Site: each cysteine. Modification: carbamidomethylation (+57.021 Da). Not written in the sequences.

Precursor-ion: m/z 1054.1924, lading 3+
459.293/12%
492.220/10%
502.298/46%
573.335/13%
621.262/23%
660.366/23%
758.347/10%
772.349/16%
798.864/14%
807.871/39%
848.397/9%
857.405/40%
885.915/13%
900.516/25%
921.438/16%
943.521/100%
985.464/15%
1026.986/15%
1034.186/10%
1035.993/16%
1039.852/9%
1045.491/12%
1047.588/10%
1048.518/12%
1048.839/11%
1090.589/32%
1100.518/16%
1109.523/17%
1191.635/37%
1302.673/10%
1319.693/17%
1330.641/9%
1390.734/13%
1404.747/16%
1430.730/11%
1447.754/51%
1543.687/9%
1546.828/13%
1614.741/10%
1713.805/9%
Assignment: EGPAHEPKFQYCVAVGAQTFPSVSAPSK[Carbamyl]K [low]
Measured neutral mass: 3159.555 Da
Ion assignments:
492.220	b(5)
502.298	y(4)
573.335	y(5)
621.262	b(6)
660.366	y(6)
772.349	b(13)(2+)
798.864	b(14)-H2O(2+)
807.871	b(14)(2+)
848.397	b(15)-H2O(2+)
857.405	b(15)(2+)
885.915	b(16)(2+)
921.438	b(17)(2+)
943.521	y(9)
985.464	b(18)(2+)
1026.986	b(19)-H2O(2+)
1035.993	b(19)(2+)
1048.518	precursor-NH3(3+)
1090.589	y(10)
1100.518	b(20)-H2O(2+)
1109.523	b(20)(2+)
1191.635	y(11)
1302.673	y(12)-NH3
1319.693	y(12)
1390.734	y(13)
1430.730	y(14)-NH3
1447.754	y(14)
1543.687	b(13)
1546.828	y(15)
1614.741	b(14)
1713.805	b(15)

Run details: Source species: Homo sapiens. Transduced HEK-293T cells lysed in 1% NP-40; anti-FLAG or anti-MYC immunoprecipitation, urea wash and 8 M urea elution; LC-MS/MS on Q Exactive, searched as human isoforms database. Proteins were cut into peptides with trypsin. Tandem mass spectra were obtained on Q Exactive by means of HCD fragmentation.